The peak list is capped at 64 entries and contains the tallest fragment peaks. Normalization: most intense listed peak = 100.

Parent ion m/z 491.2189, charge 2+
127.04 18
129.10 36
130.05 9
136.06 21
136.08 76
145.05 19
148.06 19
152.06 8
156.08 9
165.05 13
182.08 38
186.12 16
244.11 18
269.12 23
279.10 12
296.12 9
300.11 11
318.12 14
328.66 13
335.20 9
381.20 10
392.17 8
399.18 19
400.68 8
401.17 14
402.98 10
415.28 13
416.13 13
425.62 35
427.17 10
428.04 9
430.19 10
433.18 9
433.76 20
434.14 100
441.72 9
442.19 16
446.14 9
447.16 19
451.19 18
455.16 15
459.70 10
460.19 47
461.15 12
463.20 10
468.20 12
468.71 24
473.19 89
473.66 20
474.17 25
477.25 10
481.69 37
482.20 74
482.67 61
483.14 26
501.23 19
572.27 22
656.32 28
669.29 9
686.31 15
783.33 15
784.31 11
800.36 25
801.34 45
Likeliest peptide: GKEDAANNY
How sure: very strong
Chemical formula: C40H60N12O17 | Calculated monoisotopic mass: 980.4199 Da | Precursor mass error: +3.4 ppm | Intensity explained: 20% | Stretches of unproven order: G1-K2, E3-D4
Annotated peaks:
127.04 18 ?
129.10 36 ?
130.05 9 ?
136.06 21 ?
136.08 76 immonium Y
145.05 19 ?
148.06 19 ?
152.06 8 ?
156.08 9 ?
165.05 13 ?
182.08 38 y1
186.12 16 b2
244.11 18 ?
269.12 23 ?
279.10 12 y2-NH3
296.12 9 y2
300.11 11 ?
318.12 14 ?
328.66 13 ?
335.20 9 ?
381.20 10 ?
392.17 8 b8-NH3^2
399.18 19 ?
400.68 8 b8^2
401.17 14 ?
402.98 10 ?
415.28 13 ?
416.13 13 ?
425.62 35 ?
427.17 10 ?
428.04 9 ?
430.19 10 b4
433.18 9 ?
433.76 20 ?
434.14 100 ?
441.72 9 ?
442.19 16 ?
446.14 9 ?
447.16 19 ?
451.19 18 ?
455.16 15 ?
459.70 10 ?
460.19 47 ?
461.15 12 ?
463.20 10 ?
468.20 12 ?
468.71 24 ?
473.19 89 ?
473.66 20 ?
474.17 25 ?
477.25 10 ?
481.69 37 ?
482.20 74 ?
482.67 61 ?
483.14 26 ?
501.23 19 b5
572.27 22 b6
656.32 28 ?
669.29 9 b7-NH3
686.31 15 b7
783.33 15 b8-NH3
784.31 11 ?
800.36 25 b8
801.34 45 ?

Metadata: The analysed material came from Homo sapiens. The sample: strain: A375; material: melanoma cells; extract: MHC class I immunopeptides (mild acid elution); method: Orbitrap Astral, data dependent acquisition. The peptides under study were measured in the absence of a protease digestion step. The data were collected using HCD fragmentation.